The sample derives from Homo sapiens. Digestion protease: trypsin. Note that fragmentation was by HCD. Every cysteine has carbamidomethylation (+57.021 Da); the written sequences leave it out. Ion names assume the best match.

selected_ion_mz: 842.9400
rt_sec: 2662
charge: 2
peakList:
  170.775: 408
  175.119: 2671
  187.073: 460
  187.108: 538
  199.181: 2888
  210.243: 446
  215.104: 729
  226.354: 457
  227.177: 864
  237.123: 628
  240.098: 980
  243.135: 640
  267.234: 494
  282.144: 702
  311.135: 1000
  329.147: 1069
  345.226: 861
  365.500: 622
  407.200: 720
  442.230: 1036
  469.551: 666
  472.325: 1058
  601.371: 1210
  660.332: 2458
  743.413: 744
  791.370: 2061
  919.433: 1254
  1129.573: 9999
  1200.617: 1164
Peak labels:
175.119  y(1)+
345.226  y(3)+
660.332  y(6)+
791.370  y(7)+
919.433  y(8)+
1129.573  y(10)+
1200.617  y(11)+
227.177  b(2)+
199.181  a(2)+
187.073  internal GE
243.135  internal IE
311.135  internal EQA-H2O
329.147  internal EQA
442.230  internal IEQA
Proposed sequence: LIEQAPIQMGEEAVR picked at isotope +1
Confidence in the match: fairly high, 85%
Next best: anything else (very low, 15%)
Modified residues: none | Formula: C72H122N20O24S | Intensity explained: 73% | Bonds covered: 8 of 14 | Source protein: Telomere-associated protein RIF1 (RIF1, Q5UIP0) | Protein positions: 169-183